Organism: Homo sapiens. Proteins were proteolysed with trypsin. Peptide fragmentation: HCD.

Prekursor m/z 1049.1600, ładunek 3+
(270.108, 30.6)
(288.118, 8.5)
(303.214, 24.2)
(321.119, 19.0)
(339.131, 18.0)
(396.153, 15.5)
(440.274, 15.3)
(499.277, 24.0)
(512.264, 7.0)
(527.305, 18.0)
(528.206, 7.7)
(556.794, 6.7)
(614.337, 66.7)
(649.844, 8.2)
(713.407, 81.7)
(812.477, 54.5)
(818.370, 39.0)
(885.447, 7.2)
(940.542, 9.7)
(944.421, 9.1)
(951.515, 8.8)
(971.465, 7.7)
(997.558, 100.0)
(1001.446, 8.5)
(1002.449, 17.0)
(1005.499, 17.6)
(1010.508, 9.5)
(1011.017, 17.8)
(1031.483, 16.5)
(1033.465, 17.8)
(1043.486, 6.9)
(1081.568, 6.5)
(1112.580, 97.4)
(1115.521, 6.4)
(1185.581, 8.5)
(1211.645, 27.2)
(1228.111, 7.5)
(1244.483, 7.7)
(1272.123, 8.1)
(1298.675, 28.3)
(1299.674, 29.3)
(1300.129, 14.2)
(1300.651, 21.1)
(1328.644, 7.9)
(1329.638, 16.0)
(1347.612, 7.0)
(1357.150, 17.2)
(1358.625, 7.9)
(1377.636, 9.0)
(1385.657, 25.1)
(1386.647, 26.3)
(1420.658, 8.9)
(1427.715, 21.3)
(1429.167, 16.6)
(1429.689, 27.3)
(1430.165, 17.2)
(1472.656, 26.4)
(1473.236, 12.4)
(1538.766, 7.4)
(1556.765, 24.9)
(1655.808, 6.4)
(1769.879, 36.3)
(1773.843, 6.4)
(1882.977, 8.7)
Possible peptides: {"EASSGGGGSSSNFHINVEESVDGQVVSSHKR via the M+1 peak": "90%"}
Chemical formula: C128H202N42O51 | Explained intensity: 69% | Taxon: Homo sapiens | Precursor neutral mass: 3144.458 Da (M+1 peak) | Order not fixed by the main ion series: E1-S3, G8-S9, S10-F13, K30-R31
Peak labels: 997.558 (y9), 1112.580 (y10), 713.407 (y6), 614.337 (y5), 812.477 (y7), 1769.879 (y16), 270.108 (b3-H2O), 1299.674 (y12 isotope), 1298.675 (y12), 1211.645 (y11), 1385.657 (y27 2+), 1556.765 (y14), 303.214 (y2), 499.277 (y9 2+), 1427.715 (y13), 527.305 (y4), 1011.017 (y18 2+ isotope), 1357.150 (y26 2+), 1429.167 (y28 2+), 440.274 (y3), 1300.129 (y24 2+), 940.542 (y8), 1010.508 (y18 2+), 1420.658 (y28-NH3 2+), 1882.977 (y17), 288.118 (b3), 649.844 (y12 2+), 1328.644 (y25 2+), 1244.483 (b14-H2O), 528.206 (b7-H2O), 1228.111 (y22 2+), 1538.766 (y14-H2O), 885.447 (y16 2+), 512.264 (NFHI internal), 556.794 (y10 2+), 1655.808 (y15)